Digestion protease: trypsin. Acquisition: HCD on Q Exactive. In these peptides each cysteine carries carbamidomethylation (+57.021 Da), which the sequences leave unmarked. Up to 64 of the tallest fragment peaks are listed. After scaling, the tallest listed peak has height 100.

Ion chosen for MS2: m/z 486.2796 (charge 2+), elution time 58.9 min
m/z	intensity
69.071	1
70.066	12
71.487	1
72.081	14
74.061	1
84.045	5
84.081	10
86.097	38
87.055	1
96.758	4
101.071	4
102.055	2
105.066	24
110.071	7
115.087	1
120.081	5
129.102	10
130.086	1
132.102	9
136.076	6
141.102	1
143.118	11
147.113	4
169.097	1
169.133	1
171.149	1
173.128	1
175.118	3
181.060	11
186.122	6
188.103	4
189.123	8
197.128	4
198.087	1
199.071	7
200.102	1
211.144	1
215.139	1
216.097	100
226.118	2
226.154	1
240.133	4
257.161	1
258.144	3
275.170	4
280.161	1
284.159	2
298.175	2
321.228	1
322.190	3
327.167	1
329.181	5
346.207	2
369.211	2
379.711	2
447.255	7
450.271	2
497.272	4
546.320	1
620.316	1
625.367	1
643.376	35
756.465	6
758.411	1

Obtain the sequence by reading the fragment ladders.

Neutral mass 970.545 Da (precursor m/z 486.2796, 2+).

y ladder, starting at 19.018 for water plus a proton, read from the C-terminus:
y1 147.113: +128.095 = K
y2 275.170: +128.057 = Q
y3 346.207: +71.037 = A
y4 447.255: +101.048 = T
y5 546.320: +99.065 = V
y6 643.376: +97.056 = P
y7 756.465: +113.089 = L/I
From the last y ion to the intact peptide (MH+): 215.09 = possibly N + T, or Q + S (order not shown)

Here is the b series, read from the N-terminus and starting from a proton (1.007):
b2 216.097: +215.090 = possibly N + T, or Q + S (order not shown)
b3 329.181: +113.084 = L/I

What the steps support is <215.090>LPVTAQK; they leave the rest open. L stands for leucine or isoleucine, which have the same mass.

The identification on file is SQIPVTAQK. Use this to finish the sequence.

SQ weighs 215.091, for the gap of 215.090.
The whole peptide comes to 970.545 Da, against 970.545 measured.

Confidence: confident, 99%
Fragment matches: 70.066 = imm P | 72.081 = imm V | 74.061 = imm T | 84.045 = imm Q-NH3 | 84.081 = imm K-NH3 | 86.097 = imm L/I | 101.071 = imm Q | 129.102 = y1-H2O | 130.086 = y1-NH3 | 147.113 = y1 | 169.133 = internal PV-CO | 188.103 = a2 | 197.128 = internal PV | 198.087 = b2-H2O | 199.071 = b2-NH3 | 200.102 = internal AQ | 211.144 = internal IP | 216.097 = b2 | 257.161 = y2-H2O | 258.144 = y2-NH3 | 275.170 = y2 | 298.175 = internal PVT | 322.190 = y6++ | 329.181 = b3 | 346.207 = y3 | 369.211 = internal PVTA | 447.255 = y4 | 497.272 = internal PVTAQ | 546.320 = y5 | 625.367 = y6-H2O | 643.376 = y6 | 756.465 = y7